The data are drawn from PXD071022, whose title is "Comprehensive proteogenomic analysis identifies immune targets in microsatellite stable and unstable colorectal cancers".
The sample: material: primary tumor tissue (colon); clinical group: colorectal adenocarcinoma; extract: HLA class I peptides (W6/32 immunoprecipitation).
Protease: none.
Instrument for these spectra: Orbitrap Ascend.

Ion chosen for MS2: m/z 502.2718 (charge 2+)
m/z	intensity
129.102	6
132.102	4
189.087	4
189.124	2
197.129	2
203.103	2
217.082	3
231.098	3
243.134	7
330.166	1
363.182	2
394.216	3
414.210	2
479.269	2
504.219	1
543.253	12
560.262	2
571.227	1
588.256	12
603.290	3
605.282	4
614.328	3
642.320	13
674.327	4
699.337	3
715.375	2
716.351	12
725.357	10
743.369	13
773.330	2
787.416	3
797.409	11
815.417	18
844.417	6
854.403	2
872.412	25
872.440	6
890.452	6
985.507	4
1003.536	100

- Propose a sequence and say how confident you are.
  RENGMKVGL (99%)

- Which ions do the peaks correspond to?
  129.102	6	none
132.102	4	y(1)
189.087	4	none
189.124	2	y(2)
197.129	2	none
203.103	2	none
217.082	3	none
231.098	3	none
243.134	7	none
330.166	1	none
363.182	2	none
394.216	3	none
414.210	2	none
479.269	2	none
504.219	1	none
543.253	12	none
560.262	2	a(5)
571.227	1	b(5)-NH3
588.256	12	b(5)
603.290	3	none
605.282	4	none
614.328	3	none
642.320	13	none
674.327	4	none
699.337	3	none
715.375	2	none
716.351	12	b(6)
725.357	10	none
743.369	13	none
773.330	2	none
787.416	3	none
797.409	11	b(7)-H2O
815.417	18	b(7)
844.417	6	none
854.403	2	none
872.412	25	none
872.440	6	b(8)
890.452	6	none
985.507	4	none
1003.536	100	parent

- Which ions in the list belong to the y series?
  y1 and y2.

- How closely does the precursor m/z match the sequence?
  A theoretical m/z of 502.2713 puts the error at +1.0 ppm.